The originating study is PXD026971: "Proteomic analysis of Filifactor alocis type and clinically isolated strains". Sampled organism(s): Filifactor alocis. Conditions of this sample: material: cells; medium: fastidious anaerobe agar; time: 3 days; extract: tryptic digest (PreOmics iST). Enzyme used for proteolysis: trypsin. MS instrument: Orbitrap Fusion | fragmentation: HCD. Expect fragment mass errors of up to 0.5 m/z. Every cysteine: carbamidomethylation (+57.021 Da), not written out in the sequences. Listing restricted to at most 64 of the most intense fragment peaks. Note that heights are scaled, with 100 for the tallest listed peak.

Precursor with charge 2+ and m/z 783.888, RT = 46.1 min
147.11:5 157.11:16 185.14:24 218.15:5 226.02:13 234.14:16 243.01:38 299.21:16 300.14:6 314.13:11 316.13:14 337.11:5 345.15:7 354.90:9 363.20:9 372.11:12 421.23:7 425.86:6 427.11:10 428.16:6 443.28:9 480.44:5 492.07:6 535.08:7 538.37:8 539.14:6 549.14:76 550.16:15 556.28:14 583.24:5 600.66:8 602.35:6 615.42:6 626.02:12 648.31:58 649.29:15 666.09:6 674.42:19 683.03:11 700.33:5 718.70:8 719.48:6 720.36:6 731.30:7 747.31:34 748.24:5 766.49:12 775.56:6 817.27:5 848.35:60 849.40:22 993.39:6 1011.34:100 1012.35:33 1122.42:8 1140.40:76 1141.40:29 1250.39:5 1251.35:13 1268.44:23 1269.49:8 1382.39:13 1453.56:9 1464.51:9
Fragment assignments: 1011.34 is y9, 549.14 is y5, 1140.40 is y10, 848.35 is y8, 648.31 is y6, 747.31 is y7, 1012.35 is y9 isotope, 1141.40 is y10 isotope, 185.14 is b2, 1268.44 is y11, 849.40 is y8 isotope, 299.21 is b3, 157.11 is a2, 234.14 is y2, 550.16 is y5 isotope, 649.29 is y6 isotope, 556.28 is b5, 1382.39 is y12, 1251.35 is y11-NH3, 683.03 is y12-H2O^2+, 427.11 is b4, 1453.56 is y13, 363.20 is y3, 1269.49 is y11 isotope, 538.37 is b5-H2O, 1122.42 is y10-H2O, 345.15 is y3-H2O, 492.07 is y4, 993.39 is y9-H2O, 147.11 is y1, 1250.39 is y11-H2O, 748.24 is y7 isotope
Ranking:
1) IANQEYTVVGEESK, near certain
Modified residues: none | Molecular formula: C67H107N17O26 | Calculated monoisotopic mass: 1565.7573 Da | Matched intensity: 72% | Bonds covered: 13 of 13 | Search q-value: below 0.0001 | Protein match: Cell division protein ZapA (HMPREF0389_00121, D6GRB6) | Protein positions: 8-21 | Observed mass: 1565.761 Da | Order not fixed by the main ion series: none